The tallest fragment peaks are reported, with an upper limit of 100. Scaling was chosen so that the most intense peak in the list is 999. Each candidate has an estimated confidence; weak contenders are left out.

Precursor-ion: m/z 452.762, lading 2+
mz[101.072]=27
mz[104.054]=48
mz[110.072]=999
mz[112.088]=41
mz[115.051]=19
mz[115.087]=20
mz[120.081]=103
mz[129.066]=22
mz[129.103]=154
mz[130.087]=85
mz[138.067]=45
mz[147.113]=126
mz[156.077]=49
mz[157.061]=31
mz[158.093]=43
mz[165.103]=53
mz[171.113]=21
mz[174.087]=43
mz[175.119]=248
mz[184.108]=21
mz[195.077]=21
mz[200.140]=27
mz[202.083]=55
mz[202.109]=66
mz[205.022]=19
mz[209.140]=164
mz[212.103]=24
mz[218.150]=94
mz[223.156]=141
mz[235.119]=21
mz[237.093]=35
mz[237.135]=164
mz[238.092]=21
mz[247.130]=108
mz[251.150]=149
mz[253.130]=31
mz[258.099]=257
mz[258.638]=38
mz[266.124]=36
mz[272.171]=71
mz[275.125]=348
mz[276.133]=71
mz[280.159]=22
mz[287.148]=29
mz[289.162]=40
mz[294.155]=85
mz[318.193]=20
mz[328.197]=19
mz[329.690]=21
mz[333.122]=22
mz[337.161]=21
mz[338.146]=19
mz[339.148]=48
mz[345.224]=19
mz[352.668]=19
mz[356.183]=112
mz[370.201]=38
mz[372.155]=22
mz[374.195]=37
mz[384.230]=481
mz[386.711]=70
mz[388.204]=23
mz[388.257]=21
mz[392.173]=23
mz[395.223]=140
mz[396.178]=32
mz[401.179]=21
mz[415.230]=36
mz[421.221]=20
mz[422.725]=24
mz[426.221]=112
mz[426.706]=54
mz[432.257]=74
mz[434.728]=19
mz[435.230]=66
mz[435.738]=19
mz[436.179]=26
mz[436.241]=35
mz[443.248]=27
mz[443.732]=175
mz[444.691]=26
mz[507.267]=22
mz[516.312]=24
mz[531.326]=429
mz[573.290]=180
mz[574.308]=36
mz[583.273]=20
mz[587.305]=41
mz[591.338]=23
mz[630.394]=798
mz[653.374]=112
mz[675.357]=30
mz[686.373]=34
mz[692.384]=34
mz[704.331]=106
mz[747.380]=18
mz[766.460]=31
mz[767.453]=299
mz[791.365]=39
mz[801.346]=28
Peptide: HHVVSGLR, near certain
Mods: none; Chemical formula: C39H65N15O10; Calculated monoisotopic mass: 903.5039 Da; Bond coverage: 6 of 7; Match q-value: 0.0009; Protein match: Titin (TTN, Q8WZ42); Location: 27358-27365; Taxon: Homo sapiens; Neutral mass: 903.509 Da
Peak annotations: {"Imm-H": 110.072, "y6": 630.394, "y7²⁺": 384.230, "y5": 531.326, "b2": 275.125, "y7": 767.453, "y1": 175.119, "b4²⁺": 237.135, "b3-H2O": 356.183, "a2": 247.130, "y4": 432.257, "y1-NH3": 158.093, "Imm-R-NH3": 112.088, "b3": 374.195, "y4-NH3": 415.230, "GL internal": 171.113, "y3-NH3": 328.197, "y3": 345.224}

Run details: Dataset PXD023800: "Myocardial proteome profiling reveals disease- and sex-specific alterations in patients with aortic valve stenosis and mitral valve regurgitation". The material is from Homo sapiens. Proteolysis was carried out with trypsin. Fragmentation = HCD.